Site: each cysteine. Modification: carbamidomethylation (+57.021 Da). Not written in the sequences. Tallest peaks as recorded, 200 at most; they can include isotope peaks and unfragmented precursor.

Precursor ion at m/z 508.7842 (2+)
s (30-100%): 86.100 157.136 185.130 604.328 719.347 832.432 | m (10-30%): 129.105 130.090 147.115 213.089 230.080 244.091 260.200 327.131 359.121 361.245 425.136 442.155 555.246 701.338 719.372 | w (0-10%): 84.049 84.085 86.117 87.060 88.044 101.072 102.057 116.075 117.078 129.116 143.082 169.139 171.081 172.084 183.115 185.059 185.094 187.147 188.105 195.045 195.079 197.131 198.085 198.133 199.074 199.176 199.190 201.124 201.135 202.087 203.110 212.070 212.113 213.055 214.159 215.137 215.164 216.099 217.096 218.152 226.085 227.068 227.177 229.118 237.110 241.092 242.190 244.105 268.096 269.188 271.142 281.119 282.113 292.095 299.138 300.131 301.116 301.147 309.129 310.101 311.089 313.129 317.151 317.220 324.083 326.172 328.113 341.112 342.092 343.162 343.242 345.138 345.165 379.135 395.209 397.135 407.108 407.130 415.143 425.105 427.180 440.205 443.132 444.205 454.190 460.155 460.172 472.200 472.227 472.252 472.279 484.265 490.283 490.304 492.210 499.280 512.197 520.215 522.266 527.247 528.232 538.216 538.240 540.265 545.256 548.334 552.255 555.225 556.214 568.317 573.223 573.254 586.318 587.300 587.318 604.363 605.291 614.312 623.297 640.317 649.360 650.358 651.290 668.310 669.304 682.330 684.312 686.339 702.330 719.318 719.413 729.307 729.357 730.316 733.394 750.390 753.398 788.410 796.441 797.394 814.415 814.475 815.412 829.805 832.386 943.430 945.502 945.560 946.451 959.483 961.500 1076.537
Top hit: ALLDNETLK
Conf.: high
Modified residues: none | Elemental formula: C44H77N11O16 | Calculated monoisotopic mass: 1015.5550 Da | Bonds covered: 7 of 8 | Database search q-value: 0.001 | Source protein: Lon protease (lon, A0AB37UYT2) | Residues: 690-698 | Precursor neutral mass: 1015.554 Da
Fragment ions: y1 at 147.115, a2 at 157.136, b2 at 185.130, y2 at 260.200, NET-H2O internal at 327.131, LDN internal at 343.162, NET internal at 345.138, DNE internal at 359.121, y3 at 361.245, LDNE internal at 472.200, y4-H2O at 472.279, y4 at 490.283, y5-H2O at 586.318, y5-NH3 at 587.300, y5-H2O 13C at 587.318, y5 at 604.328, y6-H2O at 701.338, y6-NH3 at 702.330, y6 at 719.347, y7-H2O at 814.415, y7-H2O 13C at 815.412, y7 at 832.432

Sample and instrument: Sample conditions: organism: Helicobacter pylori. Digestion enzyme: trypsin.